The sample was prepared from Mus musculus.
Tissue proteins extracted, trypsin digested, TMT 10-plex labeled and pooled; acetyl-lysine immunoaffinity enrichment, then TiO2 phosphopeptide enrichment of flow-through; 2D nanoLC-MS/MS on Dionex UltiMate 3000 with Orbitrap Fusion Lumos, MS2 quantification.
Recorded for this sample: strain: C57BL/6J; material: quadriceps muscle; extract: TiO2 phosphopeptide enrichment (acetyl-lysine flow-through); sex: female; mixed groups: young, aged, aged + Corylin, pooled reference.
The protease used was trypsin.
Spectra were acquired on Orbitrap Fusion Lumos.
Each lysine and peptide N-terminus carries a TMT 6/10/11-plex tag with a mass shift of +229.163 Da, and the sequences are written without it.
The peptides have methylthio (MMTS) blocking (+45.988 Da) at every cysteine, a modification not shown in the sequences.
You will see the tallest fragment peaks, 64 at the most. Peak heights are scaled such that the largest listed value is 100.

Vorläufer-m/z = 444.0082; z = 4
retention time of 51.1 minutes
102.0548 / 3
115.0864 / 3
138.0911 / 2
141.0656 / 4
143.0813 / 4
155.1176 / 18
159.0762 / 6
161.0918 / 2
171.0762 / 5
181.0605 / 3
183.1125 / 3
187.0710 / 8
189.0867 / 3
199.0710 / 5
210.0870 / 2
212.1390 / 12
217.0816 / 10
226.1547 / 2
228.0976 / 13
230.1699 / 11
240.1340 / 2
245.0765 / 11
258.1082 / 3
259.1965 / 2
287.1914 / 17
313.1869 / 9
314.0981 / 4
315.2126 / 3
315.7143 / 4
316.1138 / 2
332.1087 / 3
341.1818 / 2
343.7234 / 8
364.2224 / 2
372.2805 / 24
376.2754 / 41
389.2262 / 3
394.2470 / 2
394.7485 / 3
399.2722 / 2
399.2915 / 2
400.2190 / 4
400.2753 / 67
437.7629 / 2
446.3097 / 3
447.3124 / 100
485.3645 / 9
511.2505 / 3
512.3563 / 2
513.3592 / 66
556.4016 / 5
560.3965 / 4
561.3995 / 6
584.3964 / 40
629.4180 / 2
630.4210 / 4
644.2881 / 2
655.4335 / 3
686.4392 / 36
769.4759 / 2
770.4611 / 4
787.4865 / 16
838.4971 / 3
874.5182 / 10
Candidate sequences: {"GILAADESTGS[Dehydrated]IAK": "high, 90%"}
Calculated monoisotopic mass: 1772.0086 Da
Mass error: -2.7 ppm
Bond coverage: 13 of 13
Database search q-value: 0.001
Precursor neutral mass: 1772.004 Da
Order taken from the database: none
Marked peaks: 102.0548 [Imm-E], 115.0864 [internal AA-CO], 141.0656 [internal TG-H2O], 143.0813 [internal AA], 155.1176 [internal S[Dehydrated]I-CO], 159.0762 [internal TG], 161.0918 [internal ST-CO], 171.0762 [internal ST-H2O], 183.1125 [internal S[Dehydrated]I], 187.0710 [internal AD], 189.0867 [internal ST], 199.0710 [internal ES-H2O], 210.0870 [internal TGS[Dehydrated]-H2O], 217.0816 [internal ES], 228.0976 [internal TGS[Dehydrated]], 230.1699 [cleaved tag], 240.1340 [internal GS[Dehydrated]I], 245.0765 [internal DE], 258.1082 [internal AAD], 259.1965 [a1+], 287.1914 [b1+], 314.0981 [internal DES-H2O], 315.2126 [y4++], 316.1138 [internal ADE], 332.1087 [internal DES], 341.1818 [internal TGS[Dehydrated]I], 343.7234 [y5++], 372.2805 [a2+], 376.2754 [y1+], 394.2470 [y6++], 400.2753 [b2+], 437.7629 [y7++], 447.3124 [y2+], 485.3645 [a3+], 513.3592 [b3+], 556.4016 [a4+], 560.3965 [y3+], 584.3964 [b4+], 629.4180 [y4+], 655.4335 [b5+], 686.4392 [y5+], 769.4759 [y6-H2O+], 770.4611 [b6+], 787.4865 [y6+], 874.5182 [y7+]